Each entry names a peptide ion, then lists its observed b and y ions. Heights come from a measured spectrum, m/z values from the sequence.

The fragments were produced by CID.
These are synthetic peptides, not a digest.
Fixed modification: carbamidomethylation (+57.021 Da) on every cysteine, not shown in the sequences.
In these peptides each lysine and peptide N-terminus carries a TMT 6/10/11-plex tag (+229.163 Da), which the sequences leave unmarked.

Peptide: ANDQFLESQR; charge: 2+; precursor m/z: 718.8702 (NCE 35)
picco 301.207 int. 0.050 b1; picco 390.210 int. 0.230 y3;
picco 415.250 int. 0.040 b2; picco 519.252 int. 0.030 y4;
picco 530.277 int. 1.000 b3; picco 632.336 int. 0.050 y5;
picco 658.336 int. 0.100 b4; picco 779.405 int. 0.050 y6;
picco 805.404 int. 0.180 b5; picco 907.463 int. 0.810 y7;
picco 918.488 int. 0.150 b6; picco 1022.490 int. 0.050 y8;
picco 1047.531 int. 0.410 b7; picco 1134.563 int. 0.060 b8;
picco 1136.533 int. 0.090 y9; picco 1262.621 int. 0.090 b9

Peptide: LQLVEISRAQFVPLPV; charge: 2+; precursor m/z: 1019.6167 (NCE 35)
picco 343.254 int. 0.040 b1; picco 425.276 int. 0.030 y4;
picco 471.313 int. 0.070 b2; picco 524.344 int. 0.010 y5;
picco 584.397 int. 0.090 b3; picco 683.465 int. 0.080 b4;
picco 684.414 int. 0.050 b10^2; picco 757.948 int. 0.240 b11^2;
picco 784.464 int. 0.010 y14^2; picco 799.471 int. 0.030 y7;
picco 807.482 int. 0.600 b12^2; picco 812.508 int. 0.120 b5;
picco 848.493 int. 0.030 y15^2; picco 856.009 int. 0.300 b13^2;
picco 912.551 int. 1.000 b14^2; picco 925.592 int. 0.080 b6;
picco 961.077 int. 0.210 b15^2; picco 1026.609 int. 0.030 y9;
picco 1113.641 int. 0.080 y10; picco 1168.725 int. 0.030 b8;
picco 1226.726 int. 0.070 y11; picco 1239.762 int. 0.010 b9;
picco 1355.768 int. 0.080 y12; picco 1367.821 int. 0.030 b10;
picco 1454.837 int. 0.030 y13; picco 1514.889 int. 0.030 b11;
picco 1567.921 int. 0.030 y14; picco 1613.958 int. 0.340 b12;
picco 1695.979 int. 0.050 y15; picco 1824.094 int. 0.080 b14

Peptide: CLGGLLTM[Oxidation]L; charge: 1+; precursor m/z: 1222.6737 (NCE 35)
picco 390.201 int. 0.040 b1; picco 493.269 int. 0.010 y4;
picco 503.285 int. 0.120 b2; picco 560.306 int. 0.110 b3;
picco 617.328 int. 0.230 b4; picco 720.396 int. 0.010 y7;
picco 730.412 int. 0.670 b5; picco 833.480 int. 0.110 y8;
picco 843.496 int. 1.000 b6; picco 944.544 int. 0.840 b7;
picco 1091.579 int. 0.610 b8

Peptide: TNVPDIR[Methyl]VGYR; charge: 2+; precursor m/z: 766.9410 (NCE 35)
picco 331.218 int. 0.040 b1; picco 389.240 int. 0.050 y6^2;
picco 395.204 int. 0.020 y3; picco 445.261 int. 0.130 b2;
picco 446.754 int. 0.020 y7^2; picco 494.272 int. 0.050 y4;
picco 495.280 int. 0.020 y8^2; picco 520.309 int. 0.010 b7^2;
picco 544.329 int. 0.280 b3; picco 569.843 int. 0.020 b8^2;
picco 598.353 int. 0.010 b9^2; picco 601.836 int. 0.040 y10^2;
picco 641.382 int. 0.020 b4; picco 664.389 int. 0.050 y5;
picco 679.885 int. 0.150 b10^2; picco 756.409 int. 1.000 b5;
picco 777.473 int. 0.670 y6; picco 869.493 int. 0.040 b6;
picco 892.500 int. 0.010 y7; picco 989.553 int. 0.150 y8;
picco 1039.610 int. 0.030 b7; picco 1088.621 int. 0.020 y9;
picco 1138.678 int. 0.010 b8; picco 1202.664 int. 0.020 y10;
picco 1358.763 int. 0.050 b10

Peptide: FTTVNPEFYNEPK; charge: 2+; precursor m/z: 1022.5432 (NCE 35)
picco 376.276 int. 0.050 y1; picco 377.239 int. 0.110 b1;
picco 473.328 int. 0.880 y2; picco 478.286 int. 0.130 b2;
picco 578.298 int. 0.020 y7^2; picco 579.334 int. 0.300 b3;
picco 602.371 int. 0.060 y3; picco 678.402 int. 0.420 b4;
picco 716.414 int. 0.210 y4; picco 792.445 int. 1.000 b5;
picco 879.477 int. 0.180 y5; picco 889.498 int. 0.040 b6;
picco 1026.546 int. 0.060 y6; picco 1155.588 int. 0.060 y7;
picco 1165.609 int. 0.220 b8; picco 1252.641 int. 0.730 y8;
picco 1328.672 int. 0.130 b9; picco 1366.684 int. 0.490 y9;
picco 1442.715 int. 0.130 b10; picco 1465.752 int. 0.130 y10;
picco 1566.800 int. 0.090 y11; picco 1571.758 int. 0.430 b11;
picco 1667.848 int. 0.080 y12; picco 1668.811 int. 0.070 b12

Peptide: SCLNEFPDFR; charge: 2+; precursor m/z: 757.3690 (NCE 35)
picco 317.202 int. 0.010 b1; picco 322.187 int. 0.740 y2;
picco 477.233 int. 0.020 b2; picco 534.267 int. 0.030 y4;
picco 590.317 int. 0.040 b3; picco 681.336 int. 0.170 y5;
picco 704.360 int. 0.060 b4; picco 810.378 int. 0.010 y6;
picco 833.402 int. 0.270 b5; picco 924.421 int. 0.020 y7;
picco 980.471 int. 0.220 b6; picco 1037.505 int. 0.020 y8;
picco 1192.551 int. 1.000 b8; picco 1197.536 int. 0.020 y9;
picco 1339.619 int. 0.020 b9

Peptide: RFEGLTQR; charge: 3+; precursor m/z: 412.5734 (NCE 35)
picco 175.119 int. 0.490 y1; picco 193.639 int. 0.200 b1^2;
picco 202.616 int. 0.040 y3^2; picco 259.158 int. 0.040 y4^2;
picco 267.173 int. 0.080 b2^2; picco 287.669 int. 0.050 y5^2;
picco 303.178 int. 0.270 y2; picco 331.695 int. 0.500 b3^2;
picco 352.190 int. 0.450 y6^2; picco 360.206 int. 0.340 b4^2;
picco 404.225 int. 0.940 y3; picco 416.748 int. 0.100 b5^2;
picco 425.725 int. 0.070 y7^2; picco 467.271 int. 0.380 b6^2;
picco 517.309 int. 0.570 y4; picco 531.301 int. 1.000 b7^2;
picco 533.340 int. 0.100 b2; picco 574.331 int. 0.440 y5;
picco 703.373 int. 0.140 y6; picco 719.404 int. 0.020 b4;
picco 832.488 int. 0.010 b5; picco 850.442 int. 0.040 y7;
picco 933.536 int. 0.030 b6

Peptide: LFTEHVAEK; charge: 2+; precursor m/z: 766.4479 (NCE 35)
picco 343.254 int. 0.300 b1; picco 376.276 int. 0.460 y1;
picco 406.745 int. 0.020 y5^2; picco 429.240 int. 0.020 b5^2;
picco 490.323 int. 0.300 b2; picco 505.318 int. 0.300 y2;
picco 514.292 int. 0.010 b7^2; picco 521.790 int. 0.010 y7^2;
picco 576.355 int. 1.000 y3; picco 578.814 int. 0.020 b8^2;
picco 591.370 int. 0.210 b3; picco 595.324 int. 0.100 y8^2;
picco 675.424 int. 0.460 y4; picco 720.413 int. 0.660 b4;
picco 812.483 int. 0.740 y5; picco 857.472 int. 0.540 b5;
picco 941.525 int. 0.240 y6; picco 956.540 int. 0.540 b6;
picco 1027.577 int. 0.220 b7; picco 1042.573 int. 0.370 y7;
picco 1156.620 int. 0.350 b8; picco 1189.641 int. 0.440 y8